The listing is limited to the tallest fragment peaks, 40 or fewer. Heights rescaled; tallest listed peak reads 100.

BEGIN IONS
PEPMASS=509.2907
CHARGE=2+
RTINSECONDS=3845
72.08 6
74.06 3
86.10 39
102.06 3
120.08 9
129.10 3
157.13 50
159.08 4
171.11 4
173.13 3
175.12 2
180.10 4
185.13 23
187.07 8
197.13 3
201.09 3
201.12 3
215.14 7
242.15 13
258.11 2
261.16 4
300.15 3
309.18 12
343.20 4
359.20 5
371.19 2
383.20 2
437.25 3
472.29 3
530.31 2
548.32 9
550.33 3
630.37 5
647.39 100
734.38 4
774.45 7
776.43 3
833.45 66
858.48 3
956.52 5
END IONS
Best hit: ALGEPLYRV
Est. probability: 99%
Other contenders: none found
Modifications: none
Chemical formula: C47H76N12O13
Monoisotopic mass: 1016.5655 Da
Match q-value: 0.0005
Taxon: Homo sapiens
Ion assignments: 72.08 Imm-V | 86.10 Imm-L/I | 102.06 Imm-E | 157.13 a2 | 159.08 internal GE-CO | 171.11 internal LG | 185.13 b2 | 187.07 internal GE | 242.15 b3 | 300.15 internal LGE | 343.20 a4 | 371.19 b4 | 437.25 y3 | 530.31 internal PLYR | 550.33 y4 | 630.37 y5-NH3 | 647.39 y5 | 776.43 y6 | 833.45 y7

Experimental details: Sample origin: Homo sapiens. Conditions of this sample: extract: MHC class I immunoprecipitated peptides. Take into account that no protease digestion was applied to these peptides. Spectra were acquired on orbitrap.